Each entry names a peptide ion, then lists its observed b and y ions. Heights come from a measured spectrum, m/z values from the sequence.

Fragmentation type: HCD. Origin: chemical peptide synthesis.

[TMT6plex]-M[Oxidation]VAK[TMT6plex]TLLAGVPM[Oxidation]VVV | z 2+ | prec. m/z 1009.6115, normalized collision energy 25
377.206/2 (b1);463.258/1 (y4);476.274/1 (b2);560.311/100 (y5);616.396/5 (b7^2)
651.915/7 (b8^2);659.380/2 (y6);680.425/10 (b9^2);716.401/3 (y7);729.960/93 (b10^2)
778.486/1 (b11^2);787.438/3 (y8);852.004/19 (b12^2);900.522/1 (y9);901.538/52 (b13^2)
904.569/2 (b4);951.072/70 (b14^2);1005.617/2 (b5);1118.701/3 (b6);1231.785/7 (b7)
1302.822/9 (b8);1359.843/5 (b9);1458.912/61 (b10)

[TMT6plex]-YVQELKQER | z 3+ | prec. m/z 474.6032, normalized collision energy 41
175.119/58 (y1);280.661/7 (y4^2);304.162/15 (y2);337.203/3 (y5^2);393.234/100 (b1)
432.220/61 (y3);492.302/86 (b2);560.315/63 (y4);620.361/51 (b3);624.345/2 (b8^2)
673.399/20 (y5);749.403/29 (b4);802.442/11 (y6);862.487/3 (b5);930.500/5 (y7)
1029.569/3 (y8)

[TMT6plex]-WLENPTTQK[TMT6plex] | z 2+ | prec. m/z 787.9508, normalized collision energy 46
376.276/33 (y1);416.250/100 (b1);504.334/18 (y2);529.334/45 (b2);605.382/16 (y3)
658.376/38 (b3);706.430/6 (y4);772.419/15 (b4);803.482/13 (y5)

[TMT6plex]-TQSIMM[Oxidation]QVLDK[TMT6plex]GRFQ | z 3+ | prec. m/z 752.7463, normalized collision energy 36
147.076/18 (y1);294.145/10 (y2);331.218/18 (b1);432.766/100 (y5^2);459.276/16 (b2)
490.280/4 (y6^2);507.267/6 (y4);546.308/26 (b3);546.822/8 (y7^2);596.356/8 (y8^2)
659.393/38 (b4);660.385/20 (y9^2);790.433/26 (b5);864.525/16 (y5);963.511/4 (y14^2)
979.552/6 (y6);982.047/8 (b13^2);1092.636/12 (y7)

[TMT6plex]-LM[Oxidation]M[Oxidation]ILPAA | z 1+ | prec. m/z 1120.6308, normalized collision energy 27
258.145/2 (y3);343.254/5 (b1);371.229/1 (y4);490.290/6 (b2);637.325/7 (b3)
750.409/29 (b4);778.384/2 (y7);863.493/100 (b5);960.546/2 (b6);1031.583/11 (b7)

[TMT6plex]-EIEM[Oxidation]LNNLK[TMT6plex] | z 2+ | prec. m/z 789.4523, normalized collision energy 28
359.213/100 (b1);376.276/100 (y1);472.297/67 (b2);601.339/67 (b3);717.446/33 (y4)

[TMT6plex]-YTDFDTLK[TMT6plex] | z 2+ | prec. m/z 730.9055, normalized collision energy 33
376.276/65 (y1);393.234/52 (b1);489.360/20 (y2);494.281/17 (b2);590.407/100 (y3)
609.308/99 (b3);705.434/18 (y4);756.377/11 (b4);852.503/59 (y5);871.404/78 (b5)
967.530/13 (y6);972.451/15 (b6);1068.578/30 (y7);1085.535/12 (b7)

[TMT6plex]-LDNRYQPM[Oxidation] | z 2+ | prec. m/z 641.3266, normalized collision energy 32
166.053/9 (y1);263.106/84 (y2);343.254/16 (b1);364.716/16 (b4^2);446.248/7 (b5^2)
458.281/100 (b2);510.277/77 (b6^2);558.804/22 (b7^2);572.324/6 (b3);728.425/5 (b4)
824.372/38 (y6);891.489/5 (b5);939.399/6 (y7);1019.547/16 (b6)